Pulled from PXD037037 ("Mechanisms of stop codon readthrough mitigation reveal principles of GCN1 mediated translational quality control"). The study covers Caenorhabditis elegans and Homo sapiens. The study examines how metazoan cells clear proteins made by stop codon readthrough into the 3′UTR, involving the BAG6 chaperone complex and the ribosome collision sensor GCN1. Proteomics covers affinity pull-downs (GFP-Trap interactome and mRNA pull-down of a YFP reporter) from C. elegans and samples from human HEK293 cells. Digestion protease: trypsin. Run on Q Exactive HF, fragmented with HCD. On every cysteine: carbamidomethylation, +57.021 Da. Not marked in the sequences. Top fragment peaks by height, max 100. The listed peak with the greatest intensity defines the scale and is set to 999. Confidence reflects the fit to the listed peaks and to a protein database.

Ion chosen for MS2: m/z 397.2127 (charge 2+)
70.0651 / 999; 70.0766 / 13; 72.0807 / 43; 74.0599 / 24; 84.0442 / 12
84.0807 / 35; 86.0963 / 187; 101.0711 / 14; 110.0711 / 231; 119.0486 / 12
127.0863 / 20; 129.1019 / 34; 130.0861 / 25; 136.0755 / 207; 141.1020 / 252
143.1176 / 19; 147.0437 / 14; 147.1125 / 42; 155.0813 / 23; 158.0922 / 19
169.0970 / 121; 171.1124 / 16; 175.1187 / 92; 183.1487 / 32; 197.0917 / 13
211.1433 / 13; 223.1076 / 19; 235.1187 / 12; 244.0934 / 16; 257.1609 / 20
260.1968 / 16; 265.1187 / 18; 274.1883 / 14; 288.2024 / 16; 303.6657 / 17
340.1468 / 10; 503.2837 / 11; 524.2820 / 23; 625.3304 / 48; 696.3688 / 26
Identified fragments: y1 = 175.1187, y2 = 274.1883, y4 = 524.2820, y5 = 625.3304, y6 = 696.3688, b2 = 169.0970, y1-NH3 = 158.0922, y2-NH3 = 257.1609, a2 = 141.1020, P immonium = 70.0651, V immonium = 72.0807, T immonium = 74.0599, Y immonium = 136.0755
Plausible peptides:
* PATSYVR - 0.98
Modified residues: none
Explained intensity: 68%
Protein: Large ribosomal subunit protein eL28 (RPL28, P46779)
Location: 73-79
Protein's organism: Homo sapiens
Precursor neutral mass: 792.411 Da